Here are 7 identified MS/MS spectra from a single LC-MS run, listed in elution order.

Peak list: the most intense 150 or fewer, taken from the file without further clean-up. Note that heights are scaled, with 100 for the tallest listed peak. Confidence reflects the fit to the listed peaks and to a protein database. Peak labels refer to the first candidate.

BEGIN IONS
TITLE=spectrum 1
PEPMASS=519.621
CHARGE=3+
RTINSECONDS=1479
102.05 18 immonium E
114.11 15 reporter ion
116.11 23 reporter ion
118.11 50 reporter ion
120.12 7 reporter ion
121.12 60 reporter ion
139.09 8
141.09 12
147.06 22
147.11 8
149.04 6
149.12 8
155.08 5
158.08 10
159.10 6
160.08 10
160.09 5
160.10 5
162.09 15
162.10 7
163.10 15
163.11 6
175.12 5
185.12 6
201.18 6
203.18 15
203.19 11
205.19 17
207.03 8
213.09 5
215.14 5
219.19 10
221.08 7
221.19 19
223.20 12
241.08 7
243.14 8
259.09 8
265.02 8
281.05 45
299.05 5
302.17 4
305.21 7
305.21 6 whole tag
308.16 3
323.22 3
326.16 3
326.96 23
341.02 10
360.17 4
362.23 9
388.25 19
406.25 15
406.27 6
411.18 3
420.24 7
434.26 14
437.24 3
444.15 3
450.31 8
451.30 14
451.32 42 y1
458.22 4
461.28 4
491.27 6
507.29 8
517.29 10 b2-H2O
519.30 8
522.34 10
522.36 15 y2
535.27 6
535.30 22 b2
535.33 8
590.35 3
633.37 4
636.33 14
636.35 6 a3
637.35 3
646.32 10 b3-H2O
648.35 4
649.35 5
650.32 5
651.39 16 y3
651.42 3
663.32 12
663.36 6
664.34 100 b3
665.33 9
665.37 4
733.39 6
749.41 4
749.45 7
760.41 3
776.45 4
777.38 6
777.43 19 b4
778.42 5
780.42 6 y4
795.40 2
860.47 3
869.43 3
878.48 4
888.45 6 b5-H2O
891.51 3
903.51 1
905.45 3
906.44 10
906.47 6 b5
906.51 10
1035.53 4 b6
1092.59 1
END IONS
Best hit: (itraq8)-TEELEEAK(itraq8), 99%
Modifications: an iTRAQ 8-plex tag on the N-terminus and an iTRAQ 8-plex tag on K8
Calculated mass: 1555.8555 Da
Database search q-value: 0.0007

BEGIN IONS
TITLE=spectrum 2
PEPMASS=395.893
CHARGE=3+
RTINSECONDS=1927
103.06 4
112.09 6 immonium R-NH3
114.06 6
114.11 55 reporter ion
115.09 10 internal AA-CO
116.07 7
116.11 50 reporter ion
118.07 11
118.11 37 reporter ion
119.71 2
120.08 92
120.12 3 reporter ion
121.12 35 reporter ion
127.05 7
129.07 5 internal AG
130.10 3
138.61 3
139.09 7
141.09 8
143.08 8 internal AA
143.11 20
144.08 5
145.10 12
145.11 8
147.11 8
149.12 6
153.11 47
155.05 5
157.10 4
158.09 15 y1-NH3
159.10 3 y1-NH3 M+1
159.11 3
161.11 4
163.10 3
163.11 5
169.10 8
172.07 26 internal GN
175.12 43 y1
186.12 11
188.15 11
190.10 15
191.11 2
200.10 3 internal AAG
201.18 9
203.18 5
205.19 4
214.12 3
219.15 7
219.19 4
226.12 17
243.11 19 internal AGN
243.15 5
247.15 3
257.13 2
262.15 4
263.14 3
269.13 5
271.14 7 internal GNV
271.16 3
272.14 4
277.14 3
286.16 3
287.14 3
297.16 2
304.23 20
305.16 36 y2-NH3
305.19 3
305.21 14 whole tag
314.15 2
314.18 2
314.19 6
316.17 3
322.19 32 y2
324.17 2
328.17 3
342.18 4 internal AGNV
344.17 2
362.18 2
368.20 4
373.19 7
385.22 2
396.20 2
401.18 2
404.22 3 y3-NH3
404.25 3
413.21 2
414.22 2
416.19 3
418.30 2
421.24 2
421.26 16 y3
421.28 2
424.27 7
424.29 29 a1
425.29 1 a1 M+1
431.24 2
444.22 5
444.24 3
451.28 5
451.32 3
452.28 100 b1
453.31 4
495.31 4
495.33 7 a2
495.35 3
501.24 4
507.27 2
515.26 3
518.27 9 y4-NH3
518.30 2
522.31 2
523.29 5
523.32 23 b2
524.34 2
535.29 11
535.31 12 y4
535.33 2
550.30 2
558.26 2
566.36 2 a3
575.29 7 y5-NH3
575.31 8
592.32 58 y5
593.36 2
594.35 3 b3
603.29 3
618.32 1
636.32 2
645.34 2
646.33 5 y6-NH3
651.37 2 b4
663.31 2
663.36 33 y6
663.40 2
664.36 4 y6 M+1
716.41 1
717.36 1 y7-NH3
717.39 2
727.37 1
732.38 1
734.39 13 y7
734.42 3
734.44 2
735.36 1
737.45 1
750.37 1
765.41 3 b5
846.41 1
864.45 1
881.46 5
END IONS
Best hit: (itraq8)-FAAGNVFR, 99%
Modifications: an iTRAQ 8-plex tag on the N-terminus
Calculated mass: 1184.6609 Da
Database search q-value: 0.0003
Protein: IF rod domain-containing protein (KRT19, A0ABI7Z384)
Protein positions: 25-32

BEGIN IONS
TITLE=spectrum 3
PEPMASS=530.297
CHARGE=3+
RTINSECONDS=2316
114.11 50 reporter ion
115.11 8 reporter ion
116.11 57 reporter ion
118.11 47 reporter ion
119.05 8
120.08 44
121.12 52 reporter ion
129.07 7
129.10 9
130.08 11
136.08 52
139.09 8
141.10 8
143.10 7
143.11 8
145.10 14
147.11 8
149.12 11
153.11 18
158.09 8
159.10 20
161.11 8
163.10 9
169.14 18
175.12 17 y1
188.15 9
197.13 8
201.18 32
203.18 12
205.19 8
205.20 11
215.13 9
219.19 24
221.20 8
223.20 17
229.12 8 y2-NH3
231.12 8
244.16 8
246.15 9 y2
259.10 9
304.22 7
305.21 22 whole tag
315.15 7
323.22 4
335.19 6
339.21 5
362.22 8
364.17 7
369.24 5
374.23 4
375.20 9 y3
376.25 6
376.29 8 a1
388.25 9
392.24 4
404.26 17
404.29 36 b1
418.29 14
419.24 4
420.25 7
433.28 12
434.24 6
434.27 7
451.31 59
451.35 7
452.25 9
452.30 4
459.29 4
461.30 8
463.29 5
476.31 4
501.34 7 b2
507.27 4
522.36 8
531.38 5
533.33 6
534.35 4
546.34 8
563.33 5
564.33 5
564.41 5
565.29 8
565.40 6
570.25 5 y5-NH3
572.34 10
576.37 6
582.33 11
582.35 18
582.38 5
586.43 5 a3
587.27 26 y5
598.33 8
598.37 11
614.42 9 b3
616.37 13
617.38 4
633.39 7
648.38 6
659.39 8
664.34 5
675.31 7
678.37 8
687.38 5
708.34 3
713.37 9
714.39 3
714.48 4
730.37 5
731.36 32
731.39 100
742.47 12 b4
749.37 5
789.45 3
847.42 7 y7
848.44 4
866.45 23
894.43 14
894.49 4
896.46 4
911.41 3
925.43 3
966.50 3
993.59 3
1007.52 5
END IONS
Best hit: (itraq8)-VPLQFLPDEAR, 90%
Modifications: an iTRAQ 8-plex tag on the N-terminus
Calculated mass: 1587.8927 Da
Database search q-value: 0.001
Protein: NADH dehydrogenase [ubiquinone] 1 subunit C2 (A0ABI8AGC1)
Protein positions: 9-19

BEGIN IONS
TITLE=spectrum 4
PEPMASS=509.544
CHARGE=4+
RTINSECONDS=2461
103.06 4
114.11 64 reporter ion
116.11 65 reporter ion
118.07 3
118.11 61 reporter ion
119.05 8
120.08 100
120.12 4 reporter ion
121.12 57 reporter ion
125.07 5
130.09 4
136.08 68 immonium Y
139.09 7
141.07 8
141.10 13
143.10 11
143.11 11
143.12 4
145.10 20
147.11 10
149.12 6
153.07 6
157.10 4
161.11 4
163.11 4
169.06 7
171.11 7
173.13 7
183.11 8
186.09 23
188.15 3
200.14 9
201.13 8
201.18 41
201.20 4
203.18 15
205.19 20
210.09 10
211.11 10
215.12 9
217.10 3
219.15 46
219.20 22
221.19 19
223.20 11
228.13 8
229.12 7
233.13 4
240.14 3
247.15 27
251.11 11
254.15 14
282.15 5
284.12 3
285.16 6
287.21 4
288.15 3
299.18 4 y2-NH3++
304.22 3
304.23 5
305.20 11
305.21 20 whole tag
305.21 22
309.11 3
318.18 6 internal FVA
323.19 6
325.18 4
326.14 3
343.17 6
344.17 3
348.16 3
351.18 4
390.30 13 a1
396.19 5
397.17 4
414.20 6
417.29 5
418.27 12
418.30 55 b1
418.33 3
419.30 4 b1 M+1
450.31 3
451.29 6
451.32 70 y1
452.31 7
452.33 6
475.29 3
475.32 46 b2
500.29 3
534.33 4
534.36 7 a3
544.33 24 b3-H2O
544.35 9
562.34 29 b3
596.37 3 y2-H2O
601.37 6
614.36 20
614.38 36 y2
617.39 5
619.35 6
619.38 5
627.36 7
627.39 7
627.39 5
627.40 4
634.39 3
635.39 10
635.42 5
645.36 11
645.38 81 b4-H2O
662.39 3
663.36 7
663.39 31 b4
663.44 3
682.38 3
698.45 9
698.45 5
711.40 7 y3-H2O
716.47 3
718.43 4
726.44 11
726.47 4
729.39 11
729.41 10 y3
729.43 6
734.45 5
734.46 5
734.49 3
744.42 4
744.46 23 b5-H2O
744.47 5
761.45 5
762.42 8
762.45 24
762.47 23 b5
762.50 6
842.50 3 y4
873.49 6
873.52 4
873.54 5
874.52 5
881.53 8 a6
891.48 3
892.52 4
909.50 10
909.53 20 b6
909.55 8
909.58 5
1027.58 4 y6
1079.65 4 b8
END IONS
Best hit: (itraq8)-LGSTVFVANLDYK(itraq8), 99%
Modifications: an iTRAQ 8-plex tag on the N-terminus and an iTRAQ 8-plex tag on K13
Calculated mass: 2034.1611 Da
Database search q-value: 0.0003
Protein: RRM domain-containing protein (HNRNPM, A0ABI7ZIK1)
Protein positions: 268-280

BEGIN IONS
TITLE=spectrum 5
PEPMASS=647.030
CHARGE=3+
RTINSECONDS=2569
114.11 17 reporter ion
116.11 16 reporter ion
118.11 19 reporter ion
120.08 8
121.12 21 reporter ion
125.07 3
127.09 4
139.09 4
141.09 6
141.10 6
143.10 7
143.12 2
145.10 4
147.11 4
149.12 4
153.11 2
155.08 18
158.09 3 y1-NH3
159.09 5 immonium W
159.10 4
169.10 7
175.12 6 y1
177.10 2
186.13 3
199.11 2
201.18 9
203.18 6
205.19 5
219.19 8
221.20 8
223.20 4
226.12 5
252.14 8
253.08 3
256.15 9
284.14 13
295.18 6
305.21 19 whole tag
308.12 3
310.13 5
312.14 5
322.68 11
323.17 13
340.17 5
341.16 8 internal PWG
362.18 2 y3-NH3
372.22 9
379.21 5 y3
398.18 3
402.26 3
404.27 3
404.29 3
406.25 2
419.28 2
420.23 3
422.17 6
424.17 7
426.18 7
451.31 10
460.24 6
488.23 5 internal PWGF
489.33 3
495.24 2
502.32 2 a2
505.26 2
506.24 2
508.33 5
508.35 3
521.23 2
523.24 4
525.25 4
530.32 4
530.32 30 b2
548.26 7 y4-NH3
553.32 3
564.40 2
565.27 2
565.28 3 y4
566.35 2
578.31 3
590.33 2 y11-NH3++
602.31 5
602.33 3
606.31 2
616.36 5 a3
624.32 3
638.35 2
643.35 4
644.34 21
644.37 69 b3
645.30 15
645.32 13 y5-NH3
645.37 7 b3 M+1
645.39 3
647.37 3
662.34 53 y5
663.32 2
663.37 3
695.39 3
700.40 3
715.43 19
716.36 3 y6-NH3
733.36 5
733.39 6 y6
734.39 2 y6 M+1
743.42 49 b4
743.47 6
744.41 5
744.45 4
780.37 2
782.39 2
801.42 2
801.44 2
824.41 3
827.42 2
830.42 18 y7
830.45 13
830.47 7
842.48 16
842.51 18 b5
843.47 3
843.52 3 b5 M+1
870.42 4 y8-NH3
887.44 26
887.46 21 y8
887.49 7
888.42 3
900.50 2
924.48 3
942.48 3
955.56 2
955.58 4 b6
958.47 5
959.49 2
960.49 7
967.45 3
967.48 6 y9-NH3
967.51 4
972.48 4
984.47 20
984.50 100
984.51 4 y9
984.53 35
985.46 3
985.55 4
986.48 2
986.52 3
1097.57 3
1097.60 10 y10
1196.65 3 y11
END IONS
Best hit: (itraq8)-PQNVVLPGPAPWGFR, 99%
Modifications: an iTRAQ 8-plex tag on the N-terminus
Calculated mass: 1938.0783 Da
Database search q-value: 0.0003
Protein: PDZ and LIM domain protein 3 (PDLIM3, A0ABI7X2V7)
Protein positions: 2-16

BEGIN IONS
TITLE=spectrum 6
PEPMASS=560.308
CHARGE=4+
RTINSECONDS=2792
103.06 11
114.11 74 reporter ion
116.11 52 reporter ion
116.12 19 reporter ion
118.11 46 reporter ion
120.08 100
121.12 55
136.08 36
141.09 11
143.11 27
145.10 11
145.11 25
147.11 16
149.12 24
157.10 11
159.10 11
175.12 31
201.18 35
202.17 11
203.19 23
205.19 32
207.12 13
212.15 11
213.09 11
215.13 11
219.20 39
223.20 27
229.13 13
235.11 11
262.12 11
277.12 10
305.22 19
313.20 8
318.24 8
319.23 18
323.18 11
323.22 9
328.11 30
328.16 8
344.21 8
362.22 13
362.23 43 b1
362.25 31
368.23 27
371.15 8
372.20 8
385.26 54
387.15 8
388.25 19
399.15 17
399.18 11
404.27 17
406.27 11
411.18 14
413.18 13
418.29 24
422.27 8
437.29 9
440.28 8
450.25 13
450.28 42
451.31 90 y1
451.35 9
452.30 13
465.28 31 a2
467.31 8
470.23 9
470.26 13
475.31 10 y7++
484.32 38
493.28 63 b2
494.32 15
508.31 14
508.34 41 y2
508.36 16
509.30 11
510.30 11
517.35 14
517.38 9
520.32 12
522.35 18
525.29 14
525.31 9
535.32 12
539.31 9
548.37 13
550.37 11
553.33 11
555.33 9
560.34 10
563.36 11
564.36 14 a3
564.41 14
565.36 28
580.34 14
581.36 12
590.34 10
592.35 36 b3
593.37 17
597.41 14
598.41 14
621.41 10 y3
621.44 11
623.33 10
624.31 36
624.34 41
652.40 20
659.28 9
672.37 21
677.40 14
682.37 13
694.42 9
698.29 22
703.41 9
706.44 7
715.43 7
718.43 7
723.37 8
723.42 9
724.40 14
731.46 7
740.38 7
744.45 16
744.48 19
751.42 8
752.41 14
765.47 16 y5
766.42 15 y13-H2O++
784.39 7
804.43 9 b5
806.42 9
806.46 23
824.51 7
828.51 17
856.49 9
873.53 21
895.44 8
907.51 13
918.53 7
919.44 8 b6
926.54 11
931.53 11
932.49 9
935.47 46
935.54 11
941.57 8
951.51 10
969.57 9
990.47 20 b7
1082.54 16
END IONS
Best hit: (itraq8)-GMVPDDAVEALAGSLGK(itraq8), 99%
Modifications: an iTRAQ 8-plex tag on the N-terminus and an iTRAQ 8-plex tag on K17
Calculated mass: 2237.2187 Da
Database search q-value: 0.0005
Protein: Calpastatin (CAST, A0ABI7WUM1)
Protein positions: 512-528

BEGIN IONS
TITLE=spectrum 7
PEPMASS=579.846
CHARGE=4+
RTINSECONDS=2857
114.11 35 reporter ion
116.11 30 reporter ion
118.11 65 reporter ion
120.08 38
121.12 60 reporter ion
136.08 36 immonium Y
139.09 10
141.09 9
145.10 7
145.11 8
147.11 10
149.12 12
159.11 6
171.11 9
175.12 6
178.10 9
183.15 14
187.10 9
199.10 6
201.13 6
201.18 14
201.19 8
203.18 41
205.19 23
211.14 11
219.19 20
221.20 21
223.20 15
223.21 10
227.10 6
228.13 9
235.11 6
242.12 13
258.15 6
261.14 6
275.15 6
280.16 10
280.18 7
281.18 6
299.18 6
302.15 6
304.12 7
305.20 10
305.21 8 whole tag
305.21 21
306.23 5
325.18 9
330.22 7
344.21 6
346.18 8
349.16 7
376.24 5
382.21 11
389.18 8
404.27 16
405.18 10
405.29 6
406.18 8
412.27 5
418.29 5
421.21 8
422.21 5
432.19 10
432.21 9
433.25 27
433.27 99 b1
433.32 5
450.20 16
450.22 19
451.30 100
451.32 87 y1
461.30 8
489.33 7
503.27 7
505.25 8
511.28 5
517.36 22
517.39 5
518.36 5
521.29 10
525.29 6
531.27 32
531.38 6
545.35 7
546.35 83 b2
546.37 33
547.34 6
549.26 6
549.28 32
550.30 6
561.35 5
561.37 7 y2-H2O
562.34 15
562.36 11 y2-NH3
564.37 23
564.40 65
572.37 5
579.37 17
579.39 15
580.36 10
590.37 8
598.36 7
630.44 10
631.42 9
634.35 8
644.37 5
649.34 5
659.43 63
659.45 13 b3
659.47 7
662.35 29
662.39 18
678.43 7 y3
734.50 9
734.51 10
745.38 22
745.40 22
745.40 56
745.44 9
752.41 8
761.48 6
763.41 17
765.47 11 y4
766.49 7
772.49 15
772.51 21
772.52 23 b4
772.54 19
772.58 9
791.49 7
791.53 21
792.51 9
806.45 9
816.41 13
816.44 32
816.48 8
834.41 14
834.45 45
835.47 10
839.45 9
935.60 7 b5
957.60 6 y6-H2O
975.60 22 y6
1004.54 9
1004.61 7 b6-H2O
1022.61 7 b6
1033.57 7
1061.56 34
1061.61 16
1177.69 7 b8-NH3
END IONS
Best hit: (itraq8)-QILLYSATFPLSVQK(itraq8), 99%
Modifications: an iTRAQ 8-plex tag on the N-terminus and an iTRAQ 8-plex tag on K15
Calculated mass: 2315.3714 Da
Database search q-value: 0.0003
Protein: RNA helicase (DDX6, A0ABI7XQP8)
Protein positions: 272-286

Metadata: The specimen is from Felis catus. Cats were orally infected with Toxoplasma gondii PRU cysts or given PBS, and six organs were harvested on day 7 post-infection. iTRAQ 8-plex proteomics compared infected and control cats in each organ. Recorded for this sample: time: 7 days post-infection. Proteolytic enzyme: trypsin. MS used: TripleTOF 5600.